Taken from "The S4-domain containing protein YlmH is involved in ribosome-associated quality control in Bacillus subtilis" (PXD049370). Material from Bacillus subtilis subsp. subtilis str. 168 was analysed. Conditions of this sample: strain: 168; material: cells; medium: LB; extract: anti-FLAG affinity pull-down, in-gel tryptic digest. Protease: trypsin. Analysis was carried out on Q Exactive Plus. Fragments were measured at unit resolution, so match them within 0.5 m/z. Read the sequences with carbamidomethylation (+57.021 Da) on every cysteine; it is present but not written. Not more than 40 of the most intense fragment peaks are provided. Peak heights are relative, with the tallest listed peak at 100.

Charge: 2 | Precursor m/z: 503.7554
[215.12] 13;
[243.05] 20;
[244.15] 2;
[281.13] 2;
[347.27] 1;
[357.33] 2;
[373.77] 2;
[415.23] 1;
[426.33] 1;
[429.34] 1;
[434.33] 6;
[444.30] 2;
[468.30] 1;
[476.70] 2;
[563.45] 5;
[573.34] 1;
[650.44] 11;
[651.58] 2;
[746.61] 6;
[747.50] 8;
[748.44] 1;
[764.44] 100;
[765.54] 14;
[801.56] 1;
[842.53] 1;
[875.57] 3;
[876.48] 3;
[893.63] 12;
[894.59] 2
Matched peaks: 347.27: y3, 434.33: y4, 563.45: y5, 650.44: y6, 764.44: y7, 893.63: y8, 243.05: b2, 444.30: b4, 573.34: b5, 746.61: y7-18, 373.77: y7-18^2, 875.57: y8-18, 215.12: a2, 651.58: y6 13C, 765.54: y7 13C, 894.59: y8 13C
Likeliest peptide: IENSESSLK - 0.99
Calculated monoisotopic mass: 1005.4979 Da; Precursor mass error: -1.6 ppm; Bond coverage: 6 of 8; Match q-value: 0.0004; Protein's organism: Bacillus subtilis; Neutral mass: 1005.496 Da; Residues whose order the peaks leave open: S7-K9